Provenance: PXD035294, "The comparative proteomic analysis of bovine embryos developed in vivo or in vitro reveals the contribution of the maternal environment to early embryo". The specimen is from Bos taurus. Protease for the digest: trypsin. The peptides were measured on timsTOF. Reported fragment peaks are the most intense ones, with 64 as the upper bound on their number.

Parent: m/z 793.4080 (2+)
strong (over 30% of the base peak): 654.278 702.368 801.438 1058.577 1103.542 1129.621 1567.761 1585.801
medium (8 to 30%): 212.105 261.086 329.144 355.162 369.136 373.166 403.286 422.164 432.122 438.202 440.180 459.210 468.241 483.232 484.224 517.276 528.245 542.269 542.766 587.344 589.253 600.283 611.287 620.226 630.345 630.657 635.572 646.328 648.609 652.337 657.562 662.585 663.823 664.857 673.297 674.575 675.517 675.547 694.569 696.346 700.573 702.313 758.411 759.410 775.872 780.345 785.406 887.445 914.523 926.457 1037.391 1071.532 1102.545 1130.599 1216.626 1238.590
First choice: EGAAQAGSLVDGELLR
Reliability: 0.99
Also possible: n/a
Modifications: none
Chemical formula: C66H112N20O25
Theoretical neutral mass: 1584.8107 Da
Matched intensity: 37%
Annotation: precursor at 1585.801, y10 at 1058.577, y11 at 1129.621, b8-H2O at 654.278, y6 at 702.368, y7 at 801.438, y5 at 587.344, y13 2+ at 664.857, b5-NH3 at 440.180, y8 at 914.523, b6 at 528.245, b4 at 329.144